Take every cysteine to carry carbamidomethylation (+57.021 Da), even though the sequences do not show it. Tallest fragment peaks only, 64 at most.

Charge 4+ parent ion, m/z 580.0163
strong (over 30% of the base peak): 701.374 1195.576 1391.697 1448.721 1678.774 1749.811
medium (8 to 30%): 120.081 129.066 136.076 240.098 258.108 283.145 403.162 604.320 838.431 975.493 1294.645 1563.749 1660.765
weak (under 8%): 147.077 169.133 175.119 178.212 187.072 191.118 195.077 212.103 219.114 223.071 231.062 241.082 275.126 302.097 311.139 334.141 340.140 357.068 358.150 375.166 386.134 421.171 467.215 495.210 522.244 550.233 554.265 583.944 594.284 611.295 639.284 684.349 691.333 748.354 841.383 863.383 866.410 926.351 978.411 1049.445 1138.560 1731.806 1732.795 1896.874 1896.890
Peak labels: 175.119 (y1+) | 604.320 (y5+) | 701.374 (y6+) | 838.431 (y7+) | 975.493 (y8+) | 1138.560 (y9+) | 1195.576 (y10+) | 1294.645 (y11+) | 1391.697 (y12+) | 1448.721 (y13+) | 1563.749 (y14+) | 1678.774 (y15+) | 1749.811 (y16+) | 583.944 (y16+++) | 1896.874 (y17+) | 258.108 (b2+) | 421.171 (b3+) | 639.284 (b5+) | 926.351 (b8+) | 684.349 (y6-NH3+) | 1660.765 (y15-H2O+) | 1731.806 (y16-H2O+) | 1732.795 (y16-NH3+) | 866.410 (y16-H2O++) | 240.098 (b2-H2O+) | 241.082 (b2-NH3+) | 403.162 (b3-H2O+) | 550.233 (b4-H2O+) | 187.072 (internal AD) | 191.118 (internal FA-CO) | 212.103 (internal PN) | 219.114 (internal FA) | 231.062 (internal DD) | 275.126 (internal HH) | 283.145 (internal YF-CO) | 302.097 (internal ADD) | 311.139 (internal YF) | 334.141 (internal FAD) | 358.150 (internal GYH) | 495.210 (internal GYHH) | 691.333 (internal PVGYHH) | 120.081 (immonium F) | 136.076 (immonium Y)
ID: EQYFADDGPVGYHHPPNFAR
ID confidence: 0.99
Modifications: none
Formula: C106H141N29O31
Explained intensity: 90%
Bonds covered: 15 of 19
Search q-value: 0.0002
From protein: BAG domain-containing protein Samui isoform X1 (LOC113494748, A0A7E5VL35)
Position in protein: 257-276
Species: Trichoplusia ni
Stretches of unproven order: E1-Q2, P16-A19

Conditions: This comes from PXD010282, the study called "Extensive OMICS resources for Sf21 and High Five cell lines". The study covers Spodoptera frugiperda and Trichoplusia ni. Conditions of this sample: strain: High Five; material: cells; extract: tryptic peptides, high pH reversed-phase prefractionated; method: MaxQuant Andromeda peak list, HCD FTMS. Digestion was done with trypsin. Charge deconvolution was applied to those fragments whose charge was readable.